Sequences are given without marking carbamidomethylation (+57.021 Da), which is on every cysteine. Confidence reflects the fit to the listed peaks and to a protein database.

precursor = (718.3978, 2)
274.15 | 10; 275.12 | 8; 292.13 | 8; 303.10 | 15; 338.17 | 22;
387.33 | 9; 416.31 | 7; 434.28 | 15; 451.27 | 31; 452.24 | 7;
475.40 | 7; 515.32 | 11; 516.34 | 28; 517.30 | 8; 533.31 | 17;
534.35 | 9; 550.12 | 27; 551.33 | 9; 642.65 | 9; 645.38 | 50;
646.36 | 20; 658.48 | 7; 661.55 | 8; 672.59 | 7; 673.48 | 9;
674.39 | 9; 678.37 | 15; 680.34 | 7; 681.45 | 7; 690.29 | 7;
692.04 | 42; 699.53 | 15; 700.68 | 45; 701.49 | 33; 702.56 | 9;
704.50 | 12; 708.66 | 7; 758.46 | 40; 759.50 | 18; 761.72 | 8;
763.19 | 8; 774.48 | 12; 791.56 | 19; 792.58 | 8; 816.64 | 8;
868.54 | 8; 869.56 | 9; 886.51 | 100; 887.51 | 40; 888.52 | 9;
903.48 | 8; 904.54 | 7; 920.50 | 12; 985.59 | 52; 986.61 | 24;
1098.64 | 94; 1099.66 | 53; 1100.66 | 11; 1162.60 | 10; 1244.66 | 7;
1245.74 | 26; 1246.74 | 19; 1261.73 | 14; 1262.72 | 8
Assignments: y2 (274.15), b2 (338.17), y3 (387.33), b3 (451.27), b3 isotope (452.24), y4 (516.34), y4 isotope (517.30), b4-NH3 (533.31), y9++ (550.12), y5 (645.38), y5 isotope (646.36), b5 (678.37), y6 (758.46), y6 isotope (759.50), b6-NH3 (774.48), b6 (791.56), b6 isotope (792.58), y7-H2O (868.54), y7 (886.51), y7 isotope (887.51), b7-NH3 (903.48), b7 (920.50), y8 (985.59), y8 isotope (986.61), y9 (1098.64), y9 isotope (1099.66), b9 (1162.60), b10-NH3 (1244.66), y10 (1245.74), y10 isotope (1246.74), b10 (1261.73), b10 isotope (1262.72)
Candidate: W[Trp->Kynurenin]FLVQIEELVR
Match probability: 90%
Mods: oxidation to kynurenine on W1
Molecular formula: C68H106N16O18
Monoisotopic mass: 1434.7871 Da
Mass error: -4.2 ppm
Matched intensity: 68%
Backbone bonds with an ion: 10 of 10
Order taken from the database: none

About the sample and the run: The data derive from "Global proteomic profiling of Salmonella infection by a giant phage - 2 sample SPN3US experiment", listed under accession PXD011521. The peptides come from proteins digested with trypsin. Instrument = LTQ Orbitrap Velos. Fragment m/z values are accurate only to about 0.5.